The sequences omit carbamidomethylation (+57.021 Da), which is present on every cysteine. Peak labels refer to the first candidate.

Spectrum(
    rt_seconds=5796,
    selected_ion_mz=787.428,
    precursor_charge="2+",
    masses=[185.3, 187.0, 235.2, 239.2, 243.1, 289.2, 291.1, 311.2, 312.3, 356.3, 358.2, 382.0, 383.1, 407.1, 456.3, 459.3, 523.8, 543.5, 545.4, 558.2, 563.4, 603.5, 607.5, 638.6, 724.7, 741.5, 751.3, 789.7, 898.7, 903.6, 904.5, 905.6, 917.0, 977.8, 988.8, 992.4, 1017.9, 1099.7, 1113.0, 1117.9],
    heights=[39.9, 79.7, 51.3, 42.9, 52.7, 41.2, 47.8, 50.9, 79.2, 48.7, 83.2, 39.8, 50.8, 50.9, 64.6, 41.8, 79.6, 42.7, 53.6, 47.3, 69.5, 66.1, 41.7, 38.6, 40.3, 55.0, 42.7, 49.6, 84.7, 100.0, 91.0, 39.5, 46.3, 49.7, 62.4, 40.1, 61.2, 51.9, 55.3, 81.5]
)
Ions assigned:
789.7  y(7)
903.6  y(9) +GG
1117.9  y(11) +TL
243.1  b(2) +LE
358.2  b(3) +D
Proposed peptide: LEDVTLGGPVFDLAK
Conf.: fairly high, 90%
Modified residues: none | Chemical formula: C72H116N16O23 | Monoisotopic mass: 1572.8399 Da | Matched intensity: 16% | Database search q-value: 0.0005 | From protein: Glutamate--tRNA ligase (gltX, Q9RX30) | Residues: 305-319 | Taxon: Deinococcus radiodurans | Neutral mass: 1572.841 Da | Order taken from the database: L1-E2, T5-L6, P9-K15

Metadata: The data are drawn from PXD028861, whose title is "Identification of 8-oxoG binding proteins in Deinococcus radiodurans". Sample from Deinococcus radiodurans R1 = ATCC 13939 = DSM 20539. The sample: strain: R1 (ATCC 13939); material: whole-cell lysate; genotype: wild type; treatment: 8-oxoG-modified RNA bait; medium: TGY; time: harvested at OD600 0.8; extract: RNA affinity pull-down eluate. Digestion enzyme: trypsin. MS/MS fragmentation: HCD. Fragments were measured at unit resolution, so match them within 0.5 m/z.